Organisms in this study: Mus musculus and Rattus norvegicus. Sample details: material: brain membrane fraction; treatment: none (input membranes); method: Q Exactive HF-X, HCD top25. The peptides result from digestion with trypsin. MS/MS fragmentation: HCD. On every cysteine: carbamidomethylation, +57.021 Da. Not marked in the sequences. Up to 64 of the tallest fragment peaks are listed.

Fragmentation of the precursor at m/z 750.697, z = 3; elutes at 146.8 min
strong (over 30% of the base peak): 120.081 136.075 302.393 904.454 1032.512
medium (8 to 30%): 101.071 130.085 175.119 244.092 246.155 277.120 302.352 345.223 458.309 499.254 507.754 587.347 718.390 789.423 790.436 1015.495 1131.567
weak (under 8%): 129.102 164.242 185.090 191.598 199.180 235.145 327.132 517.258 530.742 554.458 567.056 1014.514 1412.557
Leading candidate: TTQSVFEYYVQDAMELVAR
Probability: 99%
Modified residues: none; Calculated mass: 2249.0674 Da; Share of listed intensity explained: 79%; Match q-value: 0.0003; Precursor neutral mass: 2249.069 Da
Fragment ions: 101.07 immonium Q, 120.08 immonium F, 136.08 immonium Y, 175.12 y1, 185.09 b2-H2O, 244.09 internal QD, 246.16 y2, 277.12 internal FE, 327.13 internal YY, 345.22 y3, 458.31 y4, 499.25 b5-H2O, 507.75 y9-H2O++, 517.26 b5, 587.35 y5, 718.39 y6, 789.42 y7, 790.44 y7 iso1, 904.45 y8, 1015.50 y9-NH3, 1032.51 y9, 1131.57 y10